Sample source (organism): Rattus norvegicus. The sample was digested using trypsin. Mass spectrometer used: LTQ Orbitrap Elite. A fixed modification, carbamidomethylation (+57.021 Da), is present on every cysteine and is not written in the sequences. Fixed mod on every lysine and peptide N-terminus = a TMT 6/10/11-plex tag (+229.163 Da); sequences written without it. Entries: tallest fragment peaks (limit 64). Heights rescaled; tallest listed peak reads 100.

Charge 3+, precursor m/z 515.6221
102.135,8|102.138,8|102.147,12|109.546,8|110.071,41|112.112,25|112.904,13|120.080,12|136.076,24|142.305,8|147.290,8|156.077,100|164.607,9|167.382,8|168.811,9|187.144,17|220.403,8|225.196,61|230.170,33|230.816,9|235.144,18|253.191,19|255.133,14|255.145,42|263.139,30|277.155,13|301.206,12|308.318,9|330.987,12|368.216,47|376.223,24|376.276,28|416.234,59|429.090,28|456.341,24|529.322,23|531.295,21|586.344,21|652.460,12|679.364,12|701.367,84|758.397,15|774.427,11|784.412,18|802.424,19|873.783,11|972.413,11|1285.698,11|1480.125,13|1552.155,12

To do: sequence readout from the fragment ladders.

With m/z 515.6221 and charge 3+, the precursor has a neutral mass of 1543.844 Da.

Beginning at water plus a proton (19.018), read the y ions from the C-terminus:
y1 156.077: +137.059 = H
y2 255.145: +99.068 = V
y4 531.295: +276.150 = possibly L/I + Y (order not shown)
From the end of the y ladder to the whole peptide (MH+): 1013.56 = a gap (residues unknown)

With a proton (1.007) as the starting point, the b ladder from the N-terminus reads:
b1 301.206: +300.199 = A with the terminal +229.16
b2 416.234: +115.028 = D
b3 529.322: +113.088 = L/I
b4 586.344: +57.022 = G
b5 701.367: +115.023 = D
b6 802.424: +101.057 = T

Between the cleavages of b 802.424 and y 531.295, by the precursor mass: 212.14 = possibly L/I + V (order not shown)

These steps get as far as ADLGDT<212.14><276.150>VH, leaving the gaps open. Mass does not tell L from I, so L stands for either.

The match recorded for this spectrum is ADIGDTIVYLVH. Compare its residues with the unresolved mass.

IV accounts for the 212.14 gap (calc. 212.152).
YL accounts for the 276.150 gap (calc. 276.147).
The whole peptide comes to 1543.845 Da, against 1543.844 measured.

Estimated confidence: 99%
Explained peaks: [(156.077, "y(1)"), (255.145, "y(2)"), (531.295, "y(4)"), (301.206, "b(1)"), (416.234, "b(2)"), (529.322, "b(3)"), (586.344, "b(4)"), (701.367, "b(5)"), (802.424, "b(6)"), (784.412, "b(6)-H2O"), (235.144, "int VY-CO"), (263.139, "int VY"), (277.155, "int YL"), (376.223, "int IVY"), (110.071, "imm. H"), (136.076, "imm. Y"), (230.170, "tag ion")]